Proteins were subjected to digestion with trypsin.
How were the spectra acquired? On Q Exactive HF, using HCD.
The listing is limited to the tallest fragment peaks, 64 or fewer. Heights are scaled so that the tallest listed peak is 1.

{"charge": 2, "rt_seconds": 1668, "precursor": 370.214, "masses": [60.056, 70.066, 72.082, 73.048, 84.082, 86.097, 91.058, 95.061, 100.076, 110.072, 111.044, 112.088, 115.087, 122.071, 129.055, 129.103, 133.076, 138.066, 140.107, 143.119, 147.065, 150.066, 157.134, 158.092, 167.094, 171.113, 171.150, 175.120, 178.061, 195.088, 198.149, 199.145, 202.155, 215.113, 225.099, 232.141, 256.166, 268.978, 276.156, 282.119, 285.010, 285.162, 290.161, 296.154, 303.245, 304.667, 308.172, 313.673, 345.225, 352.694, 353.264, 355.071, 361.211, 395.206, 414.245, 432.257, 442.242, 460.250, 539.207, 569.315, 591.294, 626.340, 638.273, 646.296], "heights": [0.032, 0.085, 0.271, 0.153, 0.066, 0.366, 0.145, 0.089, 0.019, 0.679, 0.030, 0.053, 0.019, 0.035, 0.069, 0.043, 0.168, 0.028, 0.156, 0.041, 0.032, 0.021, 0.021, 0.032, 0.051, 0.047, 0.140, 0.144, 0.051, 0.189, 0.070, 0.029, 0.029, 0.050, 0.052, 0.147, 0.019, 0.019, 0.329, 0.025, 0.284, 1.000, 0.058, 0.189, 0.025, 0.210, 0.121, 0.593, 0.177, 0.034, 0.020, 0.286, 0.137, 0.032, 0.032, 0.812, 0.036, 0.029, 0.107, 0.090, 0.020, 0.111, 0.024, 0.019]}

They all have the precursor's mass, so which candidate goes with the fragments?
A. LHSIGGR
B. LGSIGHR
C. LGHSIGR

C, sequence LGHSIGR. For the b and y ions, the match counts are 4 for A, 6 for B and 11 for C.

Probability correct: 99%
Ion assignments: 175.120 [y1 +R], 232.141 [y2 +G], 345.225 [y3 +I], 432.257 [y4 +S], 569.315 [y5 +H], 285.162 [y5++], 626.340 [y6 +G], 313.673 [y6++], 171.113 [b2 +LG], 308.172 [b3 +H], 395.206 [b4 +S], 158.092 [y1-NH3], 215.113 [y2-NH3], 414.245 [y4-H2O], 276.156 [y5-H2O++], 304.667 [y6-H2O++], 290.161 [b3-H2O], 143.119 [a2], 361.211 [parent-H2O++], 167.094 [int(GH-CO)], 195.088 [int(GH)], 225.099 [int(HS)], 282.119 [int(GHS)], 86.097 [imm. L/I], 110.072 [imm. H], 112.088 [imm. R-NH3]